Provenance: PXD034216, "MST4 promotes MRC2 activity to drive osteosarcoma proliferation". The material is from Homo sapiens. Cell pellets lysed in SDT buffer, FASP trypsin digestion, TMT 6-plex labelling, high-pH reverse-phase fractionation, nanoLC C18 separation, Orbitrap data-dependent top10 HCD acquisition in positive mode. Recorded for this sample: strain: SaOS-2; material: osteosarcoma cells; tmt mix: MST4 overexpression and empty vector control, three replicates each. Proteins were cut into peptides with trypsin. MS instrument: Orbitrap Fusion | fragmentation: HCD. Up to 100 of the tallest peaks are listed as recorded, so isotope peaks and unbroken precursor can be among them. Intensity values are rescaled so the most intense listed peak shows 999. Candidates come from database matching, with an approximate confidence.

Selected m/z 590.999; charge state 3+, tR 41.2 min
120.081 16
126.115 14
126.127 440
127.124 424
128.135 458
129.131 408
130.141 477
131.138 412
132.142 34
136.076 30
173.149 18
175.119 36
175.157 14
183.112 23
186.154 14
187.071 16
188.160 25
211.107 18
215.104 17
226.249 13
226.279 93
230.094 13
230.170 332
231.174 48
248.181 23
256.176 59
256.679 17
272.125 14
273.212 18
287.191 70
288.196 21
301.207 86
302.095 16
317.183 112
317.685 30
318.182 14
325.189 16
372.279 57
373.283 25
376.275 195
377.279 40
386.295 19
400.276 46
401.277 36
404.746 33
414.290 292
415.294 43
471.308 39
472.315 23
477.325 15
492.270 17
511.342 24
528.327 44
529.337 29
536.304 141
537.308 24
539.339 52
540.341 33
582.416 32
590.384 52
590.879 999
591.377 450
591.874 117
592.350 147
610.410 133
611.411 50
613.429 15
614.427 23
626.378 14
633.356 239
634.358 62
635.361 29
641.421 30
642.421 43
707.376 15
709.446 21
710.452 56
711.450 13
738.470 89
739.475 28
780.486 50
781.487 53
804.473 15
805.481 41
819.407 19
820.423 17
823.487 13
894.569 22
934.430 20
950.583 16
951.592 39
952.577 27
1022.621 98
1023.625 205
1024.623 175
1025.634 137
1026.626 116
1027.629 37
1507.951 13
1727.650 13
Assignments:
* 376.275 = y1
* 536.304 = y2
* 633.356 = y3
* 317.183 = y3++
* 301.207 = b1
* 414.290 = b2
* 511.342 = b3
* 610.410 = b4
* 738.470 = b5
* 273.212 = a1
* 386.295 = a2
* 582.416 = a4
* 272.125 = int. VDG
* 302.095 = int. DGE
* 325.189 = int. PVQ
* 230.170 = tag ion
* 126.115 = reporter
* 126.127 = reporter
* 127.124 = reporter
* 128.135 = reporter
* 129.131 = reporter
* 130.141 = reporter
* 131.138 = reporter
* 132.142 = reporter isotope
* 231.174 = tag ion isotope
* 317.685 = y3++ isotope
* 377.279 = y1 isotope
* 415.294 = b2 isotope
* 537.308 = y2 isotope
* 611.411 = b4 isotope
* 634.358 = y3 isotope
* 635.361 = y3 2nd isotope
* 739.475 = b5 isotope
Peptide matches:
1) [+229.1629]-AIPVQVDGEPC[+57.0215]K[+229.1629]	99%
Share of listed intensity explained: 54%
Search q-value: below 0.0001
Source protein: Diacylglycerol kinase zeta (DGKZ, Q13574)
Protein positions: 594-605
Observed mass: 1769.975 Da
Residues the ladder does not order: V6-E9